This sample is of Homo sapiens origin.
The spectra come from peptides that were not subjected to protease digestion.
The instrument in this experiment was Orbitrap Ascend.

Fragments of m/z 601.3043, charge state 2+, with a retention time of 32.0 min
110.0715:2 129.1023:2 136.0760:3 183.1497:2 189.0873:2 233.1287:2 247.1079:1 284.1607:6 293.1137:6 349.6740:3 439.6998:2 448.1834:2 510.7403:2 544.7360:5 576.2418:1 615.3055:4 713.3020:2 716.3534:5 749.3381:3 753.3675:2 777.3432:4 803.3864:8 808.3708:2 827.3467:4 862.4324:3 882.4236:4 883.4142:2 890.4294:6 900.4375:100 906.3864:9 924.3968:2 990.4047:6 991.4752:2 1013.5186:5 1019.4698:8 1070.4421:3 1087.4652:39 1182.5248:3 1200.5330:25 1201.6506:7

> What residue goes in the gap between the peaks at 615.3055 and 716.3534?
gap=101.0479; residue=threonine (T); residue mass=101.0477

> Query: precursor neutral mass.
1200.594 Da, the result of (m/z minus 1.00728) times 2.

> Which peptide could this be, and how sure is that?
{"STIPSTAMHTR": "99%"}

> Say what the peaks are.
900.4375 -> y8, 803.3864 -> y7, 284.1607 -> b3-H2O, 716.3534 -> y6, 1013.5186 -> y9, 882.4236 -> y8-H2O, 615.3055 -> y5, 349.6740 -> y6-H2O 2+, 883.4142 -> y8-NH3, 189.0873 -> b2, 110.0715 -> immonium H
Looks chimeric with: LPYNHQHEY, 2+, precursor 600.78. Ions: 448.1834 -> y3, 576.2418 -> y4, 713.3020 -> y5, 753.3675 -> b6, 827.3467 -> y6, 890.4294 -> b7, 990.4047 -> y7, 1019.4698 -> b8, 1087.4652 -> y8